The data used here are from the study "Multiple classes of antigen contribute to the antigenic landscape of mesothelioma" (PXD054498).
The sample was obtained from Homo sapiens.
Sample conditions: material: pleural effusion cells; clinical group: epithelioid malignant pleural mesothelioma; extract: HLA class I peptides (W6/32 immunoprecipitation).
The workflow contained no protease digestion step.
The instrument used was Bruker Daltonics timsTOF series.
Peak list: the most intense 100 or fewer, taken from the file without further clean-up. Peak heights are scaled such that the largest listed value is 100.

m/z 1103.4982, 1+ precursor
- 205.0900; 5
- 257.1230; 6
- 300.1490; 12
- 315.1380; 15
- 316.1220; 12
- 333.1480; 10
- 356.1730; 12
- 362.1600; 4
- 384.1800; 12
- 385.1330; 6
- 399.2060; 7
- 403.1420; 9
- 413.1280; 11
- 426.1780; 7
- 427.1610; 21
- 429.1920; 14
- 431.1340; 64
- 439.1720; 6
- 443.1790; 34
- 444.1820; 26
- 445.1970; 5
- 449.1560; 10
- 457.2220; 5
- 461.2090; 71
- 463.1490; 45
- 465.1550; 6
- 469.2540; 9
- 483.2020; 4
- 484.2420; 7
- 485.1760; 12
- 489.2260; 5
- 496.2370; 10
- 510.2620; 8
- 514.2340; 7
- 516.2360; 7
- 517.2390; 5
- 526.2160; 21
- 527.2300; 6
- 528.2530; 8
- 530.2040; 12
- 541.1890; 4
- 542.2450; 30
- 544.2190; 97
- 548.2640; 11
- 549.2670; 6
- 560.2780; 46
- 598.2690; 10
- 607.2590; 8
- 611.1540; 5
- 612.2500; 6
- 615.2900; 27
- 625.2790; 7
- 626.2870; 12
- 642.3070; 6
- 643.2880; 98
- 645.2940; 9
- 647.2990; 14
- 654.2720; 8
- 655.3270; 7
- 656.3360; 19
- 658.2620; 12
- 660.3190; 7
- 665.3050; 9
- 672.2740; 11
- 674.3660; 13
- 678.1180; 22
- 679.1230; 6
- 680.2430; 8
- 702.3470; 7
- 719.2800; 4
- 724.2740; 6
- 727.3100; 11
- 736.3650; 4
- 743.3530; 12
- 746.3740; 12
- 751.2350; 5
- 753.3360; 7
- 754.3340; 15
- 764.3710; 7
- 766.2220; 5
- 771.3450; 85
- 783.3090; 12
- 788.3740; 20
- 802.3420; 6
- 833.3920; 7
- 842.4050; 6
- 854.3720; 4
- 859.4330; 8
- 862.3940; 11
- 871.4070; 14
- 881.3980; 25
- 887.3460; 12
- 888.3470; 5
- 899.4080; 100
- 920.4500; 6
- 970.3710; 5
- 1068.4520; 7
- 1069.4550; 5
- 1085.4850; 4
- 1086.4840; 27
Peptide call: DEGELVQQW, very strong
Modified residues: none; Molecular formula: C48H70N12O18; Calculated monoisotopic mass: 1102.4931 Da; Precursor mass error: -2.0 ppm; Backbone bonds with an ion: 6 of 8; Source protein: Probable ATP-dependent RNA helicase DDX10 (DDX10, Q13206); Position in protein: 692-700; Residues the ladder does not order: D1-E2, G3-E4
Explained peaks:
y1 205.0900
y2 333.1480
y3 461.2090
y4 560.2780
y7 859.4330
b4 431.1340
b5 544.2190
b6 643.2880
b7 771.3450
b8 899.4080
y2-H2O 315.1380
y5-NH3 656.3360
y7-NH3 842.4050
b4-H2O 413.1280
b5-H2O 526.2160
b6-H2O 625.2790
b7-H2O 753.3360
b7-NH3 754.3340
b8-H2O 881.3980
a4 403.1420
a6 615.2900
a7 743.3530
a8 871.4070
p-H2O 1085.4850
p-NH3 1086.4840
int QQ 257.1230
int GEL 300.1490
int EGEL 429.1920